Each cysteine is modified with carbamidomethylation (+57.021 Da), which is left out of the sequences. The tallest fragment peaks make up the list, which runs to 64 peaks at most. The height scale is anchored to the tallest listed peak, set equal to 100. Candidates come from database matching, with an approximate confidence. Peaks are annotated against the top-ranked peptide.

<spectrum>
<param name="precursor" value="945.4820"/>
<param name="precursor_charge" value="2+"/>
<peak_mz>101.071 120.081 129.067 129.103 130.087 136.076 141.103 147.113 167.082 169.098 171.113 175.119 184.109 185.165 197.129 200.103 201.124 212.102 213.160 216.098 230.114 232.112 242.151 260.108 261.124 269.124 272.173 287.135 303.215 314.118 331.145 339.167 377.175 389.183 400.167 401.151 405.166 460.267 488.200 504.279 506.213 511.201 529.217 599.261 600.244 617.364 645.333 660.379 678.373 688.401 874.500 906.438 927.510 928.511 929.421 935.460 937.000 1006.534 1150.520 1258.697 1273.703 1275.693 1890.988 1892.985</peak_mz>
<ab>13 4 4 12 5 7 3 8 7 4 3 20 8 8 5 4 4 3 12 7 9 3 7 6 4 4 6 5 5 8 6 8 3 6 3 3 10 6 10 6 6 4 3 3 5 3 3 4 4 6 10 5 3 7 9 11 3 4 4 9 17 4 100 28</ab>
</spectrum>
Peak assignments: [(147.113, "y1+"), (678.373, "y6+"), (1006.534, "y9+"), (1273.703, "y12+"), (260.108, "b2+"), (331.145, "b3+"), (129.103, "y1-H2O+"), (130.087, "y1-NH3+"), (874.500, "y8-H2O+"), (314.118, "b3-NH3+"), (400.167, "b4-H2O+"), (401.151, "b4-NH3+"), (599.261, "b6-H2O+"), (600.244, "b6-NH3+"), (101.071, "a1+"), (232.112, "a2+"), (269.124, "ASQ-H2O internal"), (287.135, "ASQ internal")]
Shortlist:
1. QMASQAPAVNTLTESTLK - good
Chemical formula: C79H136N22O29S; Calculated mass: 1888.9564 Da; Error: -3.7 ppm; Intensity explained: 23%; Backbone bonds with an ion: 6 of 17; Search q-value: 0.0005; Protein: Nuclear pore complex protein Nup214 (NUP214, P35658); Protein positions: 1100-1117; Taxon: Homo sapiens; Measured neutral mass: 1888.949 Da; Stretches of unproven order: Q1-M2, S4-A6, P7-V9, N10-L12, T13-L17

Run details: Source organism: Homo sapiens. Sample details: strain: HCT116 RAD21-mAID-mClover OsTIR1; material: chromatin-bound protein immunoprecipitate. The digesting enzyme was trypsin. The data come from Q Exactive. Processing: isotope clusters collapsed and converted to charge 1; other peaks left as measured.